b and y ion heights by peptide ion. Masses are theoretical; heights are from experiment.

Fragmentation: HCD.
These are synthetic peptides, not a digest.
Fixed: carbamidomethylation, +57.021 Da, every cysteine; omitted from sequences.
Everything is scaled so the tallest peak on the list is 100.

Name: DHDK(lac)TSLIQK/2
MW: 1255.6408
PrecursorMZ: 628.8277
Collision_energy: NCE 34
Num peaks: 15
147.1128 72 y1
253.0931 100 b2
275.1714 35 y2
368.1201 30 b3
388.2554 13 y3
568.2361 17 b4
571.3142 28 y9++
588.3715 8 y5
669.2839 18 b5
689.4192 17 y6
756.3159 28 b6
869.4000 54 b7
889.5353 14 y7
982.4840 38 b8
1004.5623 46 y8

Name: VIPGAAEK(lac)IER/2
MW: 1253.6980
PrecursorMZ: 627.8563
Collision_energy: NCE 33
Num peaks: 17
175.1190 8 y1
213.1598 5 b2
304.1616 4 y2
373.7058 1 y5++
409.2243 1 y6++
417.2456 5 y3
438.2711 1 b5
444.7429 1 y7++
473.2536 1 y8++
521.7800 100 y9++
578.3220 1 y10++
617.3617 11 y4
746.4043 15 y5
817.4414 21 y6
888.4785 19 y7
945.5000 53 y8
1042.5527 54 y9

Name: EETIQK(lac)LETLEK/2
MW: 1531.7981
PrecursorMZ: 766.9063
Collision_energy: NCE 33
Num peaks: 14
147.1128 48 y1
259.0925 67 b2
276.1554 27 y2
360.1401 36 b3
389.2395 32 y3
490.2871 53 y4
530.7979 12 y8++
619.3297 49 y5
732.4138 76 y6
914.4829 9 b7
932.5299 97 y7
1060.5885 100 y8
1173.6725 24 y9
1274.7202 25 y10

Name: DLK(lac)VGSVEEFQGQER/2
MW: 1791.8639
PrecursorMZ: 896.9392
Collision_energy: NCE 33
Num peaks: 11
175.1190 43 y1
229.1183 10 b2
429.2344 66 b3
528.3028 7 b4
764.3686 12 y6
893.4112 12 y7
1022.4537 23 y8
1121.5222 13 y9
1208.5542 18 y10
1265.5757 100 y11
1364.6440 55 y12

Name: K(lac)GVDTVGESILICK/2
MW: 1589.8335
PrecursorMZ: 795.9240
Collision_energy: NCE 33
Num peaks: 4
147.1128 70 y1
258.1448 47 b2
357.2133 23 b3
573.2878 100 b5

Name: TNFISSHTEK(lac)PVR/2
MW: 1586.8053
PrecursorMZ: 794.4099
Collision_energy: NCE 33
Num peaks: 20
175.1190 18 y1
216.0979 81 b2
274.1874 3 y2
363.1663 55 b3
371.2401 22 y3
469.7563 11 y7++
556.7884 12 y9++
571.3562 19 y4
613.3304 11 y10++
686.8646 15 y11++
700.3988 13 y5
743.8860 6 y12++
801.4465 27 y6
938.5054 27 y7
1017.4636 5 b9
1025.5375 31 y8
1112.5695 100 y9
1217.5797 6 b10
1225.6536 26 y10
1372.7219 12 y11

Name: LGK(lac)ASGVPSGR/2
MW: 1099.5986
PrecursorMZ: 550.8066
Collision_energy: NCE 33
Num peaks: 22
171.1128 3 b2
175.1190 12 y1
232.1404 1 y2
319.1725 3 y3
343.1976 1 b7++
371.2289 49 b3
416.2252 60 y4
435.2400 1 b9++
442.2660 9 b4
465.7538 4 y9++
494.2645 1 y10++
515.2936 7 y5
529.2980 1 b5
572.3151 32 y6
586.3195 1 b6
659.3471 79 y7
685.3879 1 b7
730.3842 100 y8
782.4407 1 b8
869.4727 1 b9
930.5003 7 y9
987.5218 16 y10